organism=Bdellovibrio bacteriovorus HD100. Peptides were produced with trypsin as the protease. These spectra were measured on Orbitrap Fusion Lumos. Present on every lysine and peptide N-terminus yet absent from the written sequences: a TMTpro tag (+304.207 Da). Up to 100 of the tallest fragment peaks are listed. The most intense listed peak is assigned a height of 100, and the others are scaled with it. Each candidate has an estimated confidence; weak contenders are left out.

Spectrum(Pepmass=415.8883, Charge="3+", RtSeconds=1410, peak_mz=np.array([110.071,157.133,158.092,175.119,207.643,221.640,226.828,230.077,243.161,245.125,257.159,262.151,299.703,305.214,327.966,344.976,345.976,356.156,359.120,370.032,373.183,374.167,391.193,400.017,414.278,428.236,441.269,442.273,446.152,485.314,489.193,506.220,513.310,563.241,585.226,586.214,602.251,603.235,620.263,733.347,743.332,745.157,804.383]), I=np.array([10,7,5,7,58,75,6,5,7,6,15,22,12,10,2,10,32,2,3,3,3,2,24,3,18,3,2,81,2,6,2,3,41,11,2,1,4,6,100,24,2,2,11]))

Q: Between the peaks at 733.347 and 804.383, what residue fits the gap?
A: Difference 71.036, in line with alanine (A) (residue mass 71.037).

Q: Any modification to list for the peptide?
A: No reportable modification.

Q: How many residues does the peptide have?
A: Its length is 9 residues.

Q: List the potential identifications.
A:
1. HAIGGDESR [99%]

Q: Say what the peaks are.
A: y1+ = 175.119 | y2+ = 262.151 | y3+ = 391.193 | y4+ = 506.220 | y5+ = 563.241 | y6+ = 620.263 | y7+ = 733.347 | y8+ = 804.383 | b1+ = 442.273 | b1++ = 221.640 | b2+ = 513.310 | b2++ = 257.159 | b6++ = 428.236 | y1-NH3+ = 158.092 | y2-NH3+ = 245.125 | y3-H2O+ = 373.183 | y3-NH3+ = 374.167 | y4-NH3+ = 489.193 | y6-H2O+ = 602.251 | y6-NH3+ = 603.235 | a1+ = 414.278 | a2+ = 485.314 | internal GGD = 230.077 | internal GGDE = 359.120 | Imm-H = 110.071 | cleaved tag = 305.214